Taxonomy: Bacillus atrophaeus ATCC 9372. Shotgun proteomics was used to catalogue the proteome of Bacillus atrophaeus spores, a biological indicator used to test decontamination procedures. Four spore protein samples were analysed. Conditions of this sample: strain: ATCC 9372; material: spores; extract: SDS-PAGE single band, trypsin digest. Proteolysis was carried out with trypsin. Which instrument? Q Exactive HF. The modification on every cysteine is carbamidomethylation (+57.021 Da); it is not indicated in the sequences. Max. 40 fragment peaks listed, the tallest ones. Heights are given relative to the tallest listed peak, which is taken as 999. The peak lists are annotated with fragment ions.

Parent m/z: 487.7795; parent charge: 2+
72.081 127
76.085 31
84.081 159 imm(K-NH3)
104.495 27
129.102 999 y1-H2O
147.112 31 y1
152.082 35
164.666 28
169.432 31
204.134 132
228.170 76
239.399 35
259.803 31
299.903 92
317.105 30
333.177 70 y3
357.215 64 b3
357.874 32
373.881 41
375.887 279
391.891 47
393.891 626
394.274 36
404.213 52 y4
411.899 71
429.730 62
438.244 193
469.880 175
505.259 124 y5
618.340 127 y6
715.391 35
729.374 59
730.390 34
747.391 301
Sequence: KDIITAGEK
Confidence: high
Modifications: none | Molecular formula: C42H75N11O15 | Calculated monoisotopic mass: 973.5444 Da | Taxon: Bacillus atrophaeus | Observed mass: 973.544 Da | Order not fixed by the main ion series: K1-I3, G7-E8